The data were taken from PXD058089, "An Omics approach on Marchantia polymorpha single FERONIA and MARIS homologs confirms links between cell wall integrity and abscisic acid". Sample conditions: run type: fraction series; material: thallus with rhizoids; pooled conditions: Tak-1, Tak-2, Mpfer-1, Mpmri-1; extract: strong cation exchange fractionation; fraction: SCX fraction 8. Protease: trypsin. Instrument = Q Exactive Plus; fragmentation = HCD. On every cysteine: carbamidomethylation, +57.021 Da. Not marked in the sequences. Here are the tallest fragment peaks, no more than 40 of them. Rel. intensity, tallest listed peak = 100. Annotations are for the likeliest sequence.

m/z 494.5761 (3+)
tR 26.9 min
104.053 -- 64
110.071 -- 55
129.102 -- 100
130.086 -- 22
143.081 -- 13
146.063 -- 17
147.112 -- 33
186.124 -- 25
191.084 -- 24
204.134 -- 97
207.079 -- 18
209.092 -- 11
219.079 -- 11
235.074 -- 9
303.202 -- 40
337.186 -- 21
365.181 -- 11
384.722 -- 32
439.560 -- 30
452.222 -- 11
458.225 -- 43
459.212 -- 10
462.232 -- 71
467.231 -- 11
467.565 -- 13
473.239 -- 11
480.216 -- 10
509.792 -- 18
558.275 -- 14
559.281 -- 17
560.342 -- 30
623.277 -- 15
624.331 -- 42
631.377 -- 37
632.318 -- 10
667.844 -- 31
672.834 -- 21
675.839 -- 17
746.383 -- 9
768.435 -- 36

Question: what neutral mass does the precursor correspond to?
1480.706 Da [(m/z − 1.00728) × 3].

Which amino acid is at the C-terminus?
K = lysine.

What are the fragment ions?
147.112: y1 +K
204.134: y2 +G
303.202: y3 +V
560.342: y6 +GTV
631.377: y7 +A
768.435: y8 +H
384.722: y8^2
509.792: y10^2 +HI
624.331: y13^2 +GGD
667.844: y14^2 +S
235.074: b2 +M[Oxidation]S
129.102: y1-18
130.086: y1-17
186.124: y2-18
207.079: a2
104.053: immonium M
110.071: immonium H

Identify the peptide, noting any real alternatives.
M[Oxidation]SGGDHIHAGTVVGK 99%

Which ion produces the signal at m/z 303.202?
You are looking at y3 at m/z 303.202, which corresponds to the last 3 residues (VGK), charge 1+.

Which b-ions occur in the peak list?
b2.